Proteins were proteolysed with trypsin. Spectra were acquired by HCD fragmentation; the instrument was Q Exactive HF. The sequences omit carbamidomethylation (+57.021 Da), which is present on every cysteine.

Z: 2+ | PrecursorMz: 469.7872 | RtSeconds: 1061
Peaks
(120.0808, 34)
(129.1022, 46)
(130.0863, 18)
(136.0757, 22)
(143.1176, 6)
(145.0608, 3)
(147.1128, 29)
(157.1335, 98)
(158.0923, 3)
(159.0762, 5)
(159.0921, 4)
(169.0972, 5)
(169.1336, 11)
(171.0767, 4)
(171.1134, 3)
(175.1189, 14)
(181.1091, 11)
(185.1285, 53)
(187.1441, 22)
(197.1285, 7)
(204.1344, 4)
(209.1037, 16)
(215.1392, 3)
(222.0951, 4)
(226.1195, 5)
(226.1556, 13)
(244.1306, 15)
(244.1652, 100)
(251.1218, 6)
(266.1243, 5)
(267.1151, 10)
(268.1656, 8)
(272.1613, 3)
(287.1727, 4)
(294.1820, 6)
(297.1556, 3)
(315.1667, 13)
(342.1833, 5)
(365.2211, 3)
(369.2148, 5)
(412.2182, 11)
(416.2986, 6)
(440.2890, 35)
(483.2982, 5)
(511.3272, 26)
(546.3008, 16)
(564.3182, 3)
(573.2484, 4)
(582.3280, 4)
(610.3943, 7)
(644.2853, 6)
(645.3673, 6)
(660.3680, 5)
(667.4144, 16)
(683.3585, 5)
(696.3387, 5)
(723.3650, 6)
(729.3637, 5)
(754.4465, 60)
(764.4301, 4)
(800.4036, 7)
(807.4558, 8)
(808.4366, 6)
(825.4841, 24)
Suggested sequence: LASGVAPVPK
Estimated confidence: 99%
PTMs: none
Calculated mass: 937.5597 Da
Neutral mass: 937.560 Da
Order taken from the database: P7-V8
Ion assignments: 129.10 is y1-H2O, 130.09 is y1-NH3, 143.12 is int. VA-CO, 145.06 is int. SG, 147.11 is y1, 157.13 is a2, 159.08 is int. AS, 169.10 is int. AP, 169.13 is int. PV-CO, 171.11 is int. VA, 185.13 is b2, 197.13 is int. PV, 226.12 is int. SGV-H2O, 226.16 is y2-H2O, 244.13 is int. SGV, 244.17 is y2, 268.17 is int. VAP, 272.16 is b3, 294.18 is int. PVP, 315.17 is int. ASGV, 365.22 is int. APVP, 369.21 is y8-NH3^2, 440.29 is y4, 511.33 is y5, 610.39 is y6, 667.41 is y7, 754.45 is y8, 825.48 is y9